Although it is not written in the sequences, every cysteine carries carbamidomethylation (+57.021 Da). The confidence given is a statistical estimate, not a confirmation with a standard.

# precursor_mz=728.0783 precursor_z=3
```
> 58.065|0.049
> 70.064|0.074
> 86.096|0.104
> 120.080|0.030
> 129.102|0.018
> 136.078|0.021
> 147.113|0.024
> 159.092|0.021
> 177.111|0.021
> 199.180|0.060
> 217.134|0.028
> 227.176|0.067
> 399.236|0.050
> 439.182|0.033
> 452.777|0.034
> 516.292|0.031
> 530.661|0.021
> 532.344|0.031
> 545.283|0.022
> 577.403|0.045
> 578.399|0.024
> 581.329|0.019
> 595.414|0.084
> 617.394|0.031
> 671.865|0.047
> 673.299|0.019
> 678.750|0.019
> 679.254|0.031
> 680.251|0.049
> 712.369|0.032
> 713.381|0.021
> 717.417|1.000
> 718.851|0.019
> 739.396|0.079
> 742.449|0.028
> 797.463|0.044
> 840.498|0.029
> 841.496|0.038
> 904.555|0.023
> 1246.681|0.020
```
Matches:
  LLGWKELPPEDPLLSAYIK [90%]
Modified residues: none; Calculated monoisotopic mass: 2181.2085 Da; Precursor mass error: +2.1 ppm; Share of listed intensity explained: 24%; Cleavages seen: 5 of 18; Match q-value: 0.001; Neutral mass: 2181.213 Da; Residues whose order the peaks leave open: G3-L7, P8-D11, P12-L14, S15-I18
Assignments:
```
> 58.065|0.049 <n/a>
> 70.064|0.074 <immonium P>
> 86.096|0.104 <immonium L/I>
> 120.080|0.030 <n/a>
> 129.102|0.018 <y1-H2O>
> 136.078|0.021 <immonium Y>
> 147.113|0.024 <y1>
> 159.092|0.021 <immonium W>
> 177.111|0.021 <n/a>
> 199.180|0.060 <a2>
> 217.134|0.028 <n/a>
> 227.176|0.067 <b2>
> 399.236|0.050 <n/a>
> 439.182|0.033 <int. PPED>
> 452.777|0.034 <y8++>
> 516.292|0.031 <n/a>
> 530.661|0.021 <n/a>
> 532.344|0.031 <n/a>
> 545.283|0.022 <n/a>
> 577.403|0.045 <n/a>
> 578.399|0.024 <n/a>
> 581.329|0.019 <y5>
> 595.414|0.084 <n/a>
> 617.394|0.031 <n/a>
> 671.865|0.047 <y12++>
> 673.299|0.019 <n/a>
> 678.750|0.019 <n/a>
> 679.254|0.031 <n/a>
> 680.251|0.049 <n/a>
> 712.369|0.032 <n/a>
> 713.381|0.021 <n/a>
> 717.417|1.000 <n/a>
> 718.851|0.019 <n/a>
> 739.396|0.079 <n/a>
> 742.449|0.028 <n/a>
> 797.463|0.044 <n/a>
> 840.498|0.029 <b7>
> 841.496|0.038 <n/a>
> 904.555|0.023 <y8>
> 1246.681|0.020 <n/a>
```

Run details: Proteins were proteolysed with trypsin. Tandem mass spectra were obtained by CID.